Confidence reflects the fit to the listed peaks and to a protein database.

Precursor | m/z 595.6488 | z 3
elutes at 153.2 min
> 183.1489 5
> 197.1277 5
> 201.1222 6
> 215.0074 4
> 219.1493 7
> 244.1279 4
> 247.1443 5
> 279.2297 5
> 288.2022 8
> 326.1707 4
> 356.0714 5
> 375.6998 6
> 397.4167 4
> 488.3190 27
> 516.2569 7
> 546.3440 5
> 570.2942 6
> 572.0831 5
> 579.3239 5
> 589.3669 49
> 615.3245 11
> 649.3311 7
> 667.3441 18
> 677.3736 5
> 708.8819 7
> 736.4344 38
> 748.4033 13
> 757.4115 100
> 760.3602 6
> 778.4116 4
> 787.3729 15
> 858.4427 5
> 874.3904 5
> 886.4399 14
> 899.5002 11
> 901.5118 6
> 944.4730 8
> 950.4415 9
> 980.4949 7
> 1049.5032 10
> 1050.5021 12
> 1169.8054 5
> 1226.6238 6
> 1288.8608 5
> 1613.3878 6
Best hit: GDVPFRDVYFTSIIR - 99%
Monoisotopic mass: 1783.9257 Da | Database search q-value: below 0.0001 | Observed mass: 1783.925 Da
Annotated peaks:
  288.2022 y2
  488.3190 y4
  589.3669 y5
  736.4344 y6
  899.5002 y7
  708.8819 y11^2+
  757.4115 y12^2+
  787.3729 b7
  886.4399 b8
  1049.5032 b9
  748.4033 y12-H2O^2+
  244.1279 a3
  858.4427 a8
  197.1277 int VP
  201.1222 int SI
  516.2569 int PFRD
  615.3245 int PFRDV
  1050.5021 b9 13C

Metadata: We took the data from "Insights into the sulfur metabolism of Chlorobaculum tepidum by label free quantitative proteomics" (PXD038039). This one is from Chlorobaculum tepidum TLS. Recorded for this sample: material: whole cell lysate; time: 40 hours post incubation. Proteins were cut into peptides with trypsin. Fragmentation type: HCD.